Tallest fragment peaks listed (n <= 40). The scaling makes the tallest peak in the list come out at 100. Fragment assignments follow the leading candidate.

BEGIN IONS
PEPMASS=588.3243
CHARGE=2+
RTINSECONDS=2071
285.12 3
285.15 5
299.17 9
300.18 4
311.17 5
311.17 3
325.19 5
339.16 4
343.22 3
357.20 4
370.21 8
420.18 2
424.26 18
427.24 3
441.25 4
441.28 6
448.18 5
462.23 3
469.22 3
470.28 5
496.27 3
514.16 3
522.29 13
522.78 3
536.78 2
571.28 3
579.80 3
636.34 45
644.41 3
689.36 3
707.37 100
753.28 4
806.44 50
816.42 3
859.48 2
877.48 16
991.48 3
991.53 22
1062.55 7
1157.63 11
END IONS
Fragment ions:
y4 522.29
y6 636.34
y7 707.37
y8 806.44
y9 877.48
y10 991.53
y10 2+ 496.27
y11 1062.55
b3 299.17
b4 370.21
y7-H2O 689.36
y9-H2O 859.48
y11-H2O 2+ 522.78
prec-NH3 2+ 579.80
int(NAV) 285.15
Best candidate: LANAVAGGFDLK
Confidence: secure, 99%
Mods: none; Elemental formula: C53H86N14O16; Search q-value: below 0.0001

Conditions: Species: Caulobacter vibrioides NA1000. Protease used: trypsin. Source instrument: timsTOF Pro.